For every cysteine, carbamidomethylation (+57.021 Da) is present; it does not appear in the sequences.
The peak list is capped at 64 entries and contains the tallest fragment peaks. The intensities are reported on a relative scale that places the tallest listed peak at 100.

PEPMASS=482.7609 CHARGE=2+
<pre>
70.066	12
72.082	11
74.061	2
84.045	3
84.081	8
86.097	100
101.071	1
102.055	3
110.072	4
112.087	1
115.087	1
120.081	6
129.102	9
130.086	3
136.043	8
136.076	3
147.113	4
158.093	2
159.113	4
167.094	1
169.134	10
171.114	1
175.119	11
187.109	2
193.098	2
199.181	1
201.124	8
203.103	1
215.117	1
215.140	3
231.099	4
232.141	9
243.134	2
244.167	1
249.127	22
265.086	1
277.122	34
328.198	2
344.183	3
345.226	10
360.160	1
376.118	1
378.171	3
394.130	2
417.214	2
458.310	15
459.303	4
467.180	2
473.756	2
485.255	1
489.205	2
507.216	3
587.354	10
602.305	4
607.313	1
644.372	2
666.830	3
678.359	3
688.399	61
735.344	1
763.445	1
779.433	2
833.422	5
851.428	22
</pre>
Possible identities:
1. LM(diox)TEILGR, 90%
Mods: dioxidation on M2; Molecular formula: C40H73N11O14S; Calculated monoisotopic mass: 963.5059 Da; Cleavages seen: 7 of 7; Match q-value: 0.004
Peak identities: y(1) (175.119), y(2) (232.141), y(3) (345.226), y(4) (458.310), y(5) (587.354), y(6) (688.399), y(7) (851.428), b(2) (277.122), b(3) (378.171), b(4) (507.216), y(1)-NH3 (158.093), y(2)-NH3 (215.117), y(3)-NH3 (328.198), y(7)-H2O (833.422), y(7)-H2O++ (417.214), b(3)-H2O (360.160), b(4)-H2O (489.205), a(2) (249.127), precursor-H2O++ (473.756), internal LG (171.114), internal TE-CO (203.103), internal EI-CO (215.140), internal TE (231.099), internal EI (243.134), internal M(diox)T (265.086), internal TEI (344.183), internal M(diox)TE-H2O (376.118), internal M(diox)TE (394.130), immonium T (74.061), immonium E-H2O (84.045), immonium L/I (86.097), immonium E (102.055), immonium R-NH3 (112.087)

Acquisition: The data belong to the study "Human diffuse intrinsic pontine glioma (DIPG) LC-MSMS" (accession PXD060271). The origin of the sample is Homo sapiens. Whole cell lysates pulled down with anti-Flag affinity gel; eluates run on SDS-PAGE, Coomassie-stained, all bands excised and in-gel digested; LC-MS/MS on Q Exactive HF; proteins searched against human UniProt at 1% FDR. Enzyme used for proteolysis: trypsin. MS instrument: Q Exactive HF | fragmentation: HCD.